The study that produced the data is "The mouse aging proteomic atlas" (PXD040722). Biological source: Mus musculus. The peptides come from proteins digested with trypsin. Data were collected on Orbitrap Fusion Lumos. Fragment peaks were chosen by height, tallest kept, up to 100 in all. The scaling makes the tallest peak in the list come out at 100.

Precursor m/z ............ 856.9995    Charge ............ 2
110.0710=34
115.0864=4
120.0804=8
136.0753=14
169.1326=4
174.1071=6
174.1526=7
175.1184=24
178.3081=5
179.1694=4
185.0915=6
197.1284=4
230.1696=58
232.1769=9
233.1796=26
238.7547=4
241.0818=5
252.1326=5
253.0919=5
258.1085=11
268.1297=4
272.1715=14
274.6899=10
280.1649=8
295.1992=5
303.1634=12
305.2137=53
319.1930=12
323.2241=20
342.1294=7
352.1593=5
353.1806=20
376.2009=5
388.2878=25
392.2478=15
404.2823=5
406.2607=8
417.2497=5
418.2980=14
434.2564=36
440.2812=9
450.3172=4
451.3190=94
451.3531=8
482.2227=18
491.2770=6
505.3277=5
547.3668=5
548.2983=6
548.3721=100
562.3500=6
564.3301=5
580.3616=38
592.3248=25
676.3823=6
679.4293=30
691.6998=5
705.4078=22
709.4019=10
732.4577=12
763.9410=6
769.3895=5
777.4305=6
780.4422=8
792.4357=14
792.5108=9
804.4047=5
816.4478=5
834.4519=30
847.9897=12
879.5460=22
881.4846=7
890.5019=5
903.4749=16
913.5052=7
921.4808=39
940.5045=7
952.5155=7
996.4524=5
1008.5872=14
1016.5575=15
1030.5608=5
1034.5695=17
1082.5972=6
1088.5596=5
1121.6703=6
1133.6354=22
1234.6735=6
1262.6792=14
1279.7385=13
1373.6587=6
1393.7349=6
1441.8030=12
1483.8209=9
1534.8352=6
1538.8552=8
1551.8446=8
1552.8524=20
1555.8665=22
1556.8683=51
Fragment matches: 451.32: y1 | 580.36: y2 | 679.43: y3 | 792.51: y4 | 879.55: y5 | 1008.59: y6 | 1121.67: y7 | 1279.74: y9 | 434.26: b1 | 491.28: b2 | 592.32: b3 | 705.41: b4 | 834.45: b5 | 921.48: b6 | 1034.57: b7 | 1133.64: b8 | 1262.68: b9 | 562.35: y2-H2O | 816.45: b5-H2O | 903.47: b6-H2O | 1016.56: b7-H2O | 406.26: a1 | 564.33: a3 | 847.99: prec-H2O^2+ | 305.21: cleaved tag
Best candidate: [TMTpro]-EGTLESIVEK[TMTpro] (confidence 0.99)
Modified residues: a TMTpro tag on the N-terminus and a TMTpro tag on K10 | Chemical formula: C63[13C]14H131N13[15N]4O25 | Theoretical neutral mass: 1711.9853 Da | Explained intensity: 39% | Observed mass: 1711.984 Da